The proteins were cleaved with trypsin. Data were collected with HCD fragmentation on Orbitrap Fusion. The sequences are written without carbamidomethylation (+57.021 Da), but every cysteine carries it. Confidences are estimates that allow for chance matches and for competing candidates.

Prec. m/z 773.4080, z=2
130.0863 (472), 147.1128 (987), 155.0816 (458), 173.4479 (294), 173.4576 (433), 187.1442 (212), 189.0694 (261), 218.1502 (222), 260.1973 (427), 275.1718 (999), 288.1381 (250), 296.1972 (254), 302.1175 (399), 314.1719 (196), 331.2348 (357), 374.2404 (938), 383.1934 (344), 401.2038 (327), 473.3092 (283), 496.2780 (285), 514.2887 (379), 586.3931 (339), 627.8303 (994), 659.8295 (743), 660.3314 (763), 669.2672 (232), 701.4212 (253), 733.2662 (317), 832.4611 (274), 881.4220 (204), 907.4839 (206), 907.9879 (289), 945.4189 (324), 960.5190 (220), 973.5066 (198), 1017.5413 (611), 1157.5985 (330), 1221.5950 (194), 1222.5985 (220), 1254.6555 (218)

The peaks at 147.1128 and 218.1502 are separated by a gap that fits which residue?
The spacing comes out at 71.0374. That corresponds to alanine (A), residue mass 71.0371.

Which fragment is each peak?
147.1128 = y1 +K | 218.1502 = y2 +A | 275.1718 = y3 +G | 374.2404 = y4 +V | 473.3092 = y5 +V | 586.3931 = y6 +L | 701.4212 = y7 +D | 832.4611 = y8 +M | 960.5190 = y10 +GA | 1017.5413 = y11 +G | 1221.5950 = y13 +GM(+15.99) | 659.8295 = y14^2+ +P | 130.0863 = y1-NH3 | 1157.5985 = y13-CH4SO | 1254.6555 = y14-CH4SO | 627.8303 = y14-CH4SO^2+ | 155.0816 = internal-PG | 302.1175 = internal-PGM(+15.99) | 660.3314 = y14^2+ iso1 | 1222.5985 = y13 iso1

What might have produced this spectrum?
KVPGM(+15.99)GGAMDLVVGAK
How sure: secure, 99%
Not ruled out: none

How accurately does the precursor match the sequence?
The deviation from the calculated m/z of 773.4100 is -2.6 ppm.